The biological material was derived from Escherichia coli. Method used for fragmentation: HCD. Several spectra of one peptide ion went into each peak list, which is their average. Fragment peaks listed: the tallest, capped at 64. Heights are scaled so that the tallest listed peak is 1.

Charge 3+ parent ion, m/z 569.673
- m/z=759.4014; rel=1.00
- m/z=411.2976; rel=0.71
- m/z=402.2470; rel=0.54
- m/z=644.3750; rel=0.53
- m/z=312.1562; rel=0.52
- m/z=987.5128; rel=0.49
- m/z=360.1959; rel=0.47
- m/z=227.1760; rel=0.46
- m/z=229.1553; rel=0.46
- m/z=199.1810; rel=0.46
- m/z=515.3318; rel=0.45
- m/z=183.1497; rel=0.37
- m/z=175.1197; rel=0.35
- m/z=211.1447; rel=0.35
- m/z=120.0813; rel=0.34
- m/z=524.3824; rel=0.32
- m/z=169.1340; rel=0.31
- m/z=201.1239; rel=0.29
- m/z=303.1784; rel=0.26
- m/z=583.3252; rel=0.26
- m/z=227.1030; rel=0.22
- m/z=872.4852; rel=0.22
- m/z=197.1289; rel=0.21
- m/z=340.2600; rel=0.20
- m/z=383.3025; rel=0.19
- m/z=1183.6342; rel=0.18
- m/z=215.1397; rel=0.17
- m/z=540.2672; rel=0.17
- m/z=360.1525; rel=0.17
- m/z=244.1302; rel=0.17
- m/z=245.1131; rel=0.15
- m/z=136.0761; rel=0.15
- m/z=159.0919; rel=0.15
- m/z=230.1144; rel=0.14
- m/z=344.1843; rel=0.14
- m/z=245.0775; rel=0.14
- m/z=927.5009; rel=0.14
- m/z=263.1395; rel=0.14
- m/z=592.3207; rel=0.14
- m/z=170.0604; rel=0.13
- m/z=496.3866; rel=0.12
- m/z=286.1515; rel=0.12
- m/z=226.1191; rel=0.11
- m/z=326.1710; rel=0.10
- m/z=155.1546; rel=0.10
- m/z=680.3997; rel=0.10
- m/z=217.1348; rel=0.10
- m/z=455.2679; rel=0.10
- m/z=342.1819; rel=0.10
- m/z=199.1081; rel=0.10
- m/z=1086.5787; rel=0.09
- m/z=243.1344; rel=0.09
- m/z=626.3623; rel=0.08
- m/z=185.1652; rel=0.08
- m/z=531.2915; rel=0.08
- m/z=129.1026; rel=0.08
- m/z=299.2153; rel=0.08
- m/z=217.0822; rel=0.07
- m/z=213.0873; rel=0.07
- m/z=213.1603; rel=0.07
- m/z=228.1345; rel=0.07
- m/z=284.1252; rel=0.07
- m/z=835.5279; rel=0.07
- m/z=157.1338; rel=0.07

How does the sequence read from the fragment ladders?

A neutral mass of 1705.997 Da follows from the precursor at m/z 569.673 with charge 3+.

y ladder (C-terminus first), start = water + proton (19.018):
y1 175.1197: +156.1019 = R
y2 303.1784: +128.0587 = Q
y3 402.2470: +99.0686 = V
y4 515.3318: +113.0848 = L/I
y5 644.3750: +129.0432 = E
y6 759.4014: +115.0264 = D
y7 872.4852: +113.0838 = L/I
y8 987.5128: +115.0276 = D
y9 1086.5787: +99.0659 = V
y10 1183.6342: +97.0555 = P
Final y -> MH+: 523.37 = residues left unassigned

Series: b; read from: N-terminus; start: a proton (1.007):
b2 227.1760: +226.1687 = tentatively L/I + L/I
b3 340.2600: +113.0840 = L/I
b4 411.2976: +71.0376 = A
b5 524.3824: +113.0848 = L/I
b 835.5279: +311.1455 = residues left unassigned

Sequence with mass gaps: <226.1687>LALPVDLDELVQR. Mass does not tell L from I, so L stands for either.

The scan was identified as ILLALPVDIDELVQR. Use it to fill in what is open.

IL accounts for the 226.1687 gap (calc. 226.168).
Total: 1705.998 Da calculated, 1705.997 Da from the precursor.

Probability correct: 99%
Labelled peaks: 169.13 (int. PV-CO) | 175.12 (y1+) | 183.15 (int. LP-CO) | 185.17 (int. LV-CO) | 197.13 (int. PV) | 199.18 (a2+) | 211.14 (int. LP) | 213.16 (int. LV) | 215.14 (int. EL-CO) | 217.08 (int. DE-CO) | 227.18 (b2+) | 228.13 (int. VQ) | 243.13 (int. EL) | 245.08 (int. DE) | 286.15 (y2-NH3+) | 303.18 (y2+) | 312.16 (int. PVD) | 340.26 (b3+) | 383.30 (a4+) | 402.25 (y3+) | 411.30 (b4+) | 496.39 (a5+) | 515.33 (y4+) | 524.38 (b5+) | 540.27 (int. PVDID) | 592.32 (y10++) | 626.36 (y5-H2O+) | 644.38 (y5+) | 759.40 (y6+) | 835.53 (b8+) | 872.49 (y7+) | 987.51 (y8+) | 1086.58 (y9+) | 1183.63 (y10+)